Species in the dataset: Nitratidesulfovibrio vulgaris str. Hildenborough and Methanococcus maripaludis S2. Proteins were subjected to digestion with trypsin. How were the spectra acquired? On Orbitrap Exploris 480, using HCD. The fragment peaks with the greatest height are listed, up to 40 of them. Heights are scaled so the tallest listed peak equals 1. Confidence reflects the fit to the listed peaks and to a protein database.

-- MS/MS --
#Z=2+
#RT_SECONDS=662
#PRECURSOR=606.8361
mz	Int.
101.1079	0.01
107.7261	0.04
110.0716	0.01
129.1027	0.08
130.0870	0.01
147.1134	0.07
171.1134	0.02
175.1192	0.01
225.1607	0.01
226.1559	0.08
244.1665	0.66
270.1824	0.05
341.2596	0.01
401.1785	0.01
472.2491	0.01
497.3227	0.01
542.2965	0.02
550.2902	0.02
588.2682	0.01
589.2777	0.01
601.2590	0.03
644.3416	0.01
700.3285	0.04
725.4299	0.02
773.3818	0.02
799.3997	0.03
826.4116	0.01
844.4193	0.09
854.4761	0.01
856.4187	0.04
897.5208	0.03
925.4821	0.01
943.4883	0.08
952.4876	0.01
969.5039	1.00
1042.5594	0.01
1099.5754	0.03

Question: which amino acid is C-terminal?
Residue: lysine (K).

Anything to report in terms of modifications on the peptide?
No modification to report.

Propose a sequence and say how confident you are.
LGVVAEREDPK
Est. probability: 99%

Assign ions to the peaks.
b9: 969.5039
y2: 244.1665
y7: 844.4193
y1-H2O: 129.1027
y2-H2O: 226.1559
y8: 943.4883
y1: 147.1134
b3: 270.1824
y10: 1099.5754
y10 2+: 550.2902
y6: 773.3818
b2: 171.1134
b7: 725.4299
y5: 644.3416
K immonium: 101.1079
y8-H2O: 925.4821
y9: 1042.5594
b8: 854.4761
y1-NH3: 130.0870
y7-H2O: 826.4116
y8 2+: 472.2491
int RED: 401.1785

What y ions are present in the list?
y1, y2, y5, y6, y7, y8, y9 and y10.

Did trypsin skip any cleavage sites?
Count: 1. Location: after R7.

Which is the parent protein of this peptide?
Biopolymer transport protein, ExbD/TolR family (DVU_3100, Q726K7, Nitratidesulfovibrio vulgaris), residues 127 to 137.